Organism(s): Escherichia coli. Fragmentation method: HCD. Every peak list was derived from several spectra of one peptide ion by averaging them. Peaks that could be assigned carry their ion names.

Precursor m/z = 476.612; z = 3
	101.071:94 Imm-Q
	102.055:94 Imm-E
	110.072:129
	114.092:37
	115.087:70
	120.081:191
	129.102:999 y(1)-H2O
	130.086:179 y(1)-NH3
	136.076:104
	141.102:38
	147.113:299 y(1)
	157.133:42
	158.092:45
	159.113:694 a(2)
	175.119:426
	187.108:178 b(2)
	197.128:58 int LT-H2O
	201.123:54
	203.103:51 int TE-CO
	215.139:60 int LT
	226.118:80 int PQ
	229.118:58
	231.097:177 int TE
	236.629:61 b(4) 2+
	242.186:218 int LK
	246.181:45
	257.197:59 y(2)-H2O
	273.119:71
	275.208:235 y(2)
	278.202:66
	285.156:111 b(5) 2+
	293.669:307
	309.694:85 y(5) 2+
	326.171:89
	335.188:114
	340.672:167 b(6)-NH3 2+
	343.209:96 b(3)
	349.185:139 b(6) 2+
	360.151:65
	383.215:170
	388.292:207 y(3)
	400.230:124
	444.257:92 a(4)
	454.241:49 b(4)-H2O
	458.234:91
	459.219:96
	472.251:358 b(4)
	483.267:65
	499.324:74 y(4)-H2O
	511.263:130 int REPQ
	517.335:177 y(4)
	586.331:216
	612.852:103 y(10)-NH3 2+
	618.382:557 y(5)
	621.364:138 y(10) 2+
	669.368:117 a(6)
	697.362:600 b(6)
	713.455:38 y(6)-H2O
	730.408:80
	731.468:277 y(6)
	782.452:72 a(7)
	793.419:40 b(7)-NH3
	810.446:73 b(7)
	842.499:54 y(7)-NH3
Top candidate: SVREPQLTELKK, 99%
PTMs: none; Chemical formula: C62H110N18O20; Monoisotopic mass: 1426.8144 Da; Explained intensity: 72%; Source protein: tRNA-modifying protein YgfZ (ygfZ, P0ADE8); Position in protein: 89-100; Order not fixed by the main ion series: S1-V2